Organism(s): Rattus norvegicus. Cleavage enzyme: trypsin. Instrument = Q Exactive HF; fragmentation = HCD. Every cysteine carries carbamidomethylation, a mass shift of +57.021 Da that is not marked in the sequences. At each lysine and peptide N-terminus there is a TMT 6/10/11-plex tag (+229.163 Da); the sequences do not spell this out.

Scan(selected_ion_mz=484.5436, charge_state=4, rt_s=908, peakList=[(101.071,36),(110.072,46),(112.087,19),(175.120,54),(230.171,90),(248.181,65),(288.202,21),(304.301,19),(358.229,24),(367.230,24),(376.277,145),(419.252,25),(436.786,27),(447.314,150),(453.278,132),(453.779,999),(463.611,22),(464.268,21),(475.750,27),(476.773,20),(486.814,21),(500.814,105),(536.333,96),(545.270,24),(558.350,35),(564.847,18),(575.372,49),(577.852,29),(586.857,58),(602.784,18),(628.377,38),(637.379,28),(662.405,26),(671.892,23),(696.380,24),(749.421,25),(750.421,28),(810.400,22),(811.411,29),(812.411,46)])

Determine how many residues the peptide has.
The peptide has 12 residues.

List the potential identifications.
KTPSQATTSQAK (prob. 0.99)

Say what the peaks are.
101.071 imm. Q
230.171 whole tag
376.277 y1
436.786 b4++
447.314 y2
500.814 b5++
536.333 b6++
558.350 y3-NH3
575.372 y3
577.852 b7-H2O++
586.857 b7++
628.377 b8-H2O++
637.379 b8++
662.405 y4
671.892 b9-H2O++

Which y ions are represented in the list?
y1, y2, y3 and y4.

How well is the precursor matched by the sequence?
By calculation the m/z is 484.5424, which means an error of +2.5 ppm.

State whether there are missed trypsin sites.
n = 1; after K1.